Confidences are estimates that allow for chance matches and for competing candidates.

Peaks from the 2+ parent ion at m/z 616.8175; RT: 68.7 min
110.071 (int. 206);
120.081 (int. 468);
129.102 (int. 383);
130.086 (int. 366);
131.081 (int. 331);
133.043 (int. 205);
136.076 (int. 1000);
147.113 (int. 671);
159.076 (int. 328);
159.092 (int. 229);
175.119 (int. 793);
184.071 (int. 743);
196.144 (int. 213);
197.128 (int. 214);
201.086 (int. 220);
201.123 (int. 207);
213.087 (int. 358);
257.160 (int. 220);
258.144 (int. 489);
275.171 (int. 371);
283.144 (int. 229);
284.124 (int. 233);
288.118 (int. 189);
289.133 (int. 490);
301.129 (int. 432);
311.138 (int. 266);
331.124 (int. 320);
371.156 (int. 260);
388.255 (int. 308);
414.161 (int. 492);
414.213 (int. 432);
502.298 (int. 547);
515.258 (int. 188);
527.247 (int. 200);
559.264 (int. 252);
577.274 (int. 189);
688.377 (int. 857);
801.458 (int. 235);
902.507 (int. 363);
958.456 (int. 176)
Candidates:
1. (+43.01)-SAETLWNIQK (99%)
Modifications: carbamylation on the N-terminus | Elemental formula: C54H85N15O18 | Error: +0.6 ppm | Matched intensity: 56% | Protein match: L-lactate dehydrogenase C chain (LDHC, P07864) | Position in protein: 319-328 | Measured neutral mass: 1231.620 Da | Stretches of unproven order: S1-E3
Ion assignments:
110.071 (int. 206) <?>;
120.081 (int. 468) <?>;
129.102 (int. 383) <y1-H2O>;
130.086 (int. 366) <y1-NH3>;
131.081 (int. 331) <?>;
133.043 (int. 205) <?>;
136.076 (int. 1000) <?>;
147.113 (int. 671) <y1>;
159.076 (int. 328) <?>;
159.092 (int. 229) <immonium W>;
175.119 (int. 793) <?>;
184.071 (int. 743) <b2-H2O>;
196.144 (int. 213) <?>;
197.128 (int. 214) <?>;
201.086 (int. 220) <AE internal>;
201.123 (int. 207) <?>;
213.087 (int. 358) <?>;
257.160 (int. 220) <y2-H2O>;
258.144 (int. 489) <y2-NH3>;
275.171 (int. 371) <y2>;
283.144 (int. 229) <?>;
284.124 (int. 233) <?>;
288.118 (int. 189) <?>;
289.133 (int. 490) <?>;
301.129 (int. 432) <WN internal>;
311.138 (int. 266) <?>;
331.124 (int. 320) <b3>;
371.156 (int. 260) <?>;
388.255 (int. 308) <y3>;
414.161 (int. 492) <b4-H2O>;
414.213 (int. 432) <LWN internal>;
502.298 (int. 547) <y4>;
515.258 (int. 188) <TLWN internal>;
527.247 (int. 200) <b5-H2O>;
559.264 (int. 252) <?>;
577.274 (int. 189) <?>;
688.377 (int. 857) <y5>;
801.458 (int. 235) <y6>;
902.507 (int. 363) <y7>;
958.456 (int. 176) <b8>

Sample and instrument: Taxonomy: Homo sapiens. Experimental condition: clinical group: histologically normal; time: adult; material: testis; extract: basic reversed-phase peptide fractionation; method: basic reversed-phase fractionation, LTQ Orbitrap Elite; fraction: 13. Peptides were generated by digestion with trypsin. Fragmentation | HCD.